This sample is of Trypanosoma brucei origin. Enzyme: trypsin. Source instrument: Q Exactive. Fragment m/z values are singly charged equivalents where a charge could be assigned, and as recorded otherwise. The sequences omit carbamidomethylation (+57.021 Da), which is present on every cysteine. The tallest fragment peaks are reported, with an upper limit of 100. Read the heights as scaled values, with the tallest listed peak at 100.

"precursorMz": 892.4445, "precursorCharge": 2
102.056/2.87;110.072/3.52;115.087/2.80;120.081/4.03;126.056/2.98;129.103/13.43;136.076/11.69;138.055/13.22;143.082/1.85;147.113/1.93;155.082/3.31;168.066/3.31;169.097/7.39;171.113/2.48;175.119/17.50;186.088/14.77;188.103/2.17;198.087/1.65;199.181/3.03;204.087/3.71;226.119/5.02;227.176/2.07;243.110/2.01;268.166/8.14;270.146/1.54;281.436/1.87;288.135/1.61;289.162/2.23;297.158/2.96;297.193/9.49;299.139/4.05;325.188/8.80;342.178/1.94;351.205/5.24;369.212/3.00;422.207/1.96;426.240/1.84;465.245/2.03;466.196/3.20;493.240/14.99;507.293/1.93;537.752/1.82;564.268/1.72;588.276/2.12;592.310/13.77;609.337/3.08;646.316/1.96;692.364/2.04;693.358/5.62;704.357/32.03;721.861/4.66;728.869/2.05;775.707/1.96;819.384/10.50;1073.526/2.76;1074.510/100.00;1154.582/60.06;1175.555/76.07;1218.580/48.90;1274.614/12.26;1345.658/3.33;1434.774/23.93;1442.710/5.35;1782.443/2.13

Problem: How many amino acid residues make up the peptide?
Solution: A total of 18 residues.

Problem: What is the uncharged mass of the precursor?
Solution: Evaluating 2 × (m/z − 1.00728) gives 1782.874 Da.

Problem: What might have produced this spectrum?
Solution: ANVGPAVTPASN[Deamidated]AEEVTR 0.98

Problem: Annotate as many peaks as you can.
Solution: Imm-E (102.056), internal-GP (155.082), internal-PA (169.097), internal-AV (171.113), y1 (175.119), b2 (186.088), internal-GPA (226.119), internal-PAV (268.166), internal-TPA (270.146), internal-VGPA (325.188), b4 (342.178), internal-PAVT (369.212), b5-NH3 (422.207), b6-NH3 (493.240), y10(2+) (537.752), y11(2+) (588.276), b7-NH3 (592.310), b7 (609.337), b8-H2O (692.364), b8-NH3 (693.358), y6 (704.357), y14(2+) (721.861), y7 (819.384), y10 (1074.510), y11 (1175.555), y12 (1274.614), y13 (1345.658), y14 (1442.710)

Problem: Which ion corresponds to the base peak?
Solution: The peak at m/z 1074.510 is y10: the last 10 residues (PASNAEEVTR), charge 1+.

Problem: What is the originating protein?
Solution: Bloodstream-specific protein 2 (BS2, P12865), residues 121 to 138.